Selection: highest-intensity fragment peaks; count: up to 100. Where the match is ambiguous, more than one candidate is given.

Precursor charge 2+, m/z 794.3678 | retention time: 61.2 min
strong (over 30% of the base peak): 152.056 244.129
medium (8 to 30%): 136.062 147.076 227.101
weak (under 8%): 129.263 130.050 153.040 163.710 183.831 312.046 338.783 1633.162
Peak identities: y1-NH3 (130.050); y1 (147.076); b2 (227.101); y2 (244.129)
Likeliest peptide: EPYGPKEGAEQSAPQ
How sure: about even, 60%
Neutral mass: 1586.721 Da

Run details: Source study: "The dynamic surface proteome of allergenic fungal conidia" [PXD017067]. Live conidia washed in ammonium bicarbonate, shaved with trypsin for 5 min, filtered and dried; secreted proteins purified by C4 SPE and digested. Nano-RSLC C18 reversed-phase, Q Exactive Plus/HF, positive mode, Top10 DDA with HCD. The sample: strain: CEA10; material: resting conidia. Proteolytic enzyme: trypsin.